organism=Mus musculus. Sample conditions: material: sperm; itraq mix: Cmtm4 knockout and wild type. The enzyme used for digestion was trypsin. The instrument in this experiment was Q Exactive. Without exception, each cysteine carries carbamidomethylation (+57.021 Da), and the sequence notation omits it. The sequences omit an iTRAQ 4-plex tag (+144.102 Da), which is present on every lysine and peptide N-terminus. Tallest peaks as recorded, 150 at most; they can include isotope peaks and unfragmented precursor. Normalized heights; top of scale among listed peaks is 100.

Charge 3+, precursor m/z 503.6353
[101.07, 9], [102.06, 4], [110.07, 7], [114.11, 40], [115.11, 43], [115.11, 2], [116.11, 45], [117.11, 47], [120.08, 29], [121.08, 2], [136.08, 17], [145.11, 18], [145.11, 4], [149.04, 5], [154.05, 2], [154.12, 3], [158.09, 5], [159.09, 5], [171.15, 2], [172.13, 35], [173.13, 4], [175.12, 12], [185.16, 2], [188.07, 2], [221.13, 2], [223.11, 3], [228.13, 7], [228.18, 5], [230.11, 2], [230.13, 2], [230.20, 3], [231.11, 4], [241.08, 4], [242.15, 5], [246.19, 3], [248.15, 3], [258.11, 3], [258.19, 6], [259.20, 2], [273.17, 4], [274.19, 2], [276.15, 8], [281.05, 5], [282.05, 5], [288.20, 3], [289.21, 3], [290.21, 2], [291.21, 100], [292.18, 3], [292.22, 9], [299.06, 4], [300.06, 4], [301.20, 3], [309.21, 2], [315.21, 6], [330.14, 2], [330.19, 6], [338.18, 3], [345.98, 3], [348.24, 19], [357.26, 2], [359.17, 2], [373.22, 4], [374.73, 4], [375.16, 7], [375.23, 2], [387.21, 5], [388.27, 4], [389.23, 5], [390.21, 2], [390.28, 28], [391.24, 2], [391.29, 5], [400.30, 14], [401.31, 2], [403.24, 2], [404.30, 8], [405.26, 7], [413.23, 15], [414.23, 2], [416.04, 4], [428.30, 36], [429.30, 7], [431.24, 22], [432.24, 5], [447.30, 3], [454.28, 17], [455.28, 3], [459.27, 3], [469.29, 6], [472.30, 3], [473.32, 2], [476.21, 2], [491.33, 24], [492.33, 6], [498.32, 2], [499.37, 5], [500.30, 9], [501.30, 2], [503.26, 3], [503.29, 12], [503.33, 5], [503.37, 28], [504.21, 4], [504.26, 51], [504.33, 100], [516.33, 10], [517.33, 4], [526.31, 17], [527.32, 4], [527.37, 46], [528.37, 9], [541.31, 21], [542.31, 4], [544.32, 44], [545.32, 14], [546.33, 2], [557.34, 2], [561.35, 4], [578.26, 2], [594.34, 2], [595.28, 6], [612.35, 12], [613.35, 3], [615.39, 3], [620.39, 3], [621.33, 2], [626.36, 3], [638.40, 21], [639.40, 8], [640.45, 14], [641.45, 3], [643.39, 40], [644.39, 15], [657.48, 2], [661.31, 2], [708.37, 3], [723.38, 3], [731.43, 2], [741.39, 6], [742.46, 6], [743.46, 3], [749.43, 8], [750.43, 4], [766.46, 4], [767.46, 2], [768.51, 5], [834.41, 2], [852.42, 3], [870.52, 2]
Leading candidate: LGIVLQEASYK - 99%
Intensity explained: 39%
Peaks accounted for: 101.07 imm Q; 102.06 imm E; 114.11 reporter; 115.11 reporter; 115.11 reporter; 116.11 reporter; 117.11 reporter; 136.08 imm Y; 145.11 tag ion; 230.20 a_1; 258.19 b_1; 259.20 b_1 isotope; 274.19 y_1-NH3; 291.21 y_1; 292.22 y_1 isotope; 315.21 b_2; 400.30 a_3; 401.31 a_3 isotope; 428.30 b_3; 429.30 b_3 isotope; 454.28 y_2; 455.28 y_2 isotope; 499.37 a_4; 527.37 b_4; 528.37 b_4 isotope; 541.31 y_3; 542.31 y_3 isotope; 594.34 y_4-H2O; 612.35 y_4; 613.35 y_4 isotope; 640.45 b_5; 641.45 b_5 isotope; 723.38 y_5-H2O; 741.39 y_5; 768.51 b_6; 852.42 y_6-NH3